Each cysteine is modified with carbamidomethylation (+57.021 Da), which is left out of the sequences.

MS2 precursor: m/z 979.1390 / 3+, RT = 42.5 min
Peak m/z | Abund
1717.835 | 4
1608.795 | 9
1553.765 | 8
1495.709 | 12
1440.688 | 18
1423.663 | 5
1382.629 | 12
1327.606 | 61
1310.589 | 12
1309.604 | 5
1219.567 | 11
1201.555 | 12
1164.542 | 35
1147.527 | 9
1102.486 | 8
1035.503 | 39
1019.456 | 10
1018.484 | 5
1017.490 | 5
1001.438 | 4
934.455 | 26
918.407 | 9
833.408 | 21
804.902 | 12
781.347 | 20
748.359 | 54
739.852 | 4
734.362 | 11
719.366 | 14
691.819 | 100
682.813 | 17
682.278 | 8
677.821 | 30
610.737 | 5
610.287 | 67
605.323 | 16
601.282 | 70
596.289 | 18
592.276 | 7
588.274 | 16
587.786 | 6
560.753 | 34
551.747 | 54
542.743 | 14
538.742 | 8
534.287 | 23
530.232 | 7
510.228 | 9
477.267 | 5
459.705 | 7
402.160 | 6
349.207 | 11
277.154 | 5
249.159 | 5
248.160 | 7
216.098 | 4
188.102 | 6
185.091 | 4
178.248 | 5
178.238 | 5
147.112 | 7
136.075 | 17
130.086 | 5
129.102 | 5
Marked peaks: 147.112 y1; 248.160 y2; 349.207 y3; 477.267 y4; 534.287 y5; 605.323 y6; 719.366 y7; 833.408 y8; 934.455 y9; 1035.503 y10; 1164.542 y11; 1327.606 y12; 1440.688 y13; 1553.765 y14; 216.098 b2; 402.160 b4; 682.278 b6; 781.347 b7; 918.407 b8; 459.705 b8++; 1019.456 b9; 510.228 b9++; 560.753 b10++; 1219.567 b11; 610.287 b11++; 1382.629 b12; 691.819 b12++; 1495.709 b13; 748.359 b13++; 1608.795 b14; 804.902 b14++; 1201.555 b21++; 129.102 y1-H2O; 130.086 y1-NH3; 1017.490 y10-H2O; 1018.484 y10-NH3; 1147.527 y11-NH3; 1309.604 y12-H2O; 1310.589 y12-NH3; 1423.663 y13-NH3; 1001.438 b9-H2O; 1102.486 b10-H2O; 551.747 b10-H2O++; 601.282 b11-H2O++; 682.813 b12-H2O++; 739.852 b13-NH3++; 188.102 a2; 249.159 int. YL-CO; 277.154 int. YL; 136.075 imm. Y
Suggested sequence: NTADHE(+14.02)VHTTVYLIYETTNNAGQTTK
Conf.: very likely
Modifications: methylation on E6
Theoretical neutral mass: 2934.3995 Da
Precursor error: -1.5 ppm
Share of listed intensity explained: 87%
Backbone bonds with an ion: 22 of 25
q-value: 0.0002
Precursor neutral mass: 2934.395 Da

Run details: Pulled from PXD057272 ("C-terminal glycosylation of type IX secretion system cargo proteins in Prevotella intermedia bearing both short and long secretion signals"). Sample from Prevotella intermedia ATCC 25611 = DSM 20706. Experimental condition: strain: ATCC 25611; medium: brain-heart infusion and tryptic soy broth with hemin, vitamin K and cysteine; time: 24 h growth. The enzyme used for digestion was trypsin. These are HCD spectra acquired on Orbitrap Fusion Lumos.